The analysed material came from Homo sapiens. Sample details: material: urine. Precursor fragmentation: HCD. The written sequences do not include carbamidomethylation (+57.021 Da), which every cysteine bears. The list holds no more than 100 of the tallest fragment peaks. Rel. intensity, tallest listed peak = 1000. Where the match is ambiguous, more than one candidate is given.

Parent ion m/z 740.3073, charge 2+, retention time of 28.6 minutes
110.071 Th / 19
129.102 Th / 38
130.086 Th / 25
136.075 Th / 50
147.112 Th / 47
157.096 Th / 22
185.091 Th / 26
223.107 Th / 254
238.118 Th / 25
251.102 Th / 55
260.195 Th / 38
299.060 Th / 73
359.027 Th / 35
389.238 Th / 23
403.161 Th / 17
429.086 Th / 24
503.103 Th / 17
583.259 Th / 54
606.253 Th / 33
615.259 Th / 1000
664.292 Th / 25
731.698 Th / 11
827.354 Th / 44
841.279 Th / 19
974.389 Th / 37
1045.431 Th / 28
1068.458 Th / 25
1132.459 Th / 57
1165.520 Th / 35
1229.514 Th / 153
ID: SYPSAM(ox)YCDELK (prob. 99%)
Molecular formula: C63H94N14O23S2 | Calculated monoisotopic mass: 1478.6058 Da | Matched intensity: 90% | Taxon: Homo sapiens | Precursor neutral mass: 1478.600 Da | Residues the ladder does not order: S1-Y2, C8-D9
Ion assignments: 129.102 (y1-H2O); 130.086 (y1-NH3); 136.075 (imm Y); 147.112 (y1); 157.096 (internal PS-CO); 185.091 (internal PS); 223.107 (a2); 251.102 (b2); 260.195 (y2); 389.238 (y3); 403.161 (internal PSAM(ox)); 583.259 (y10-CH4SO++); 606.253 (y10-H2O++); 615.259 (y10++); 664.292 (y5); 827.354 (y6); 974.389 (y7); 1045.431 (y8); 1068.458 (y9-CH4SO); 1132.459 (y9); 1165.520 (y10-CH4SO); 1229.514 (y10)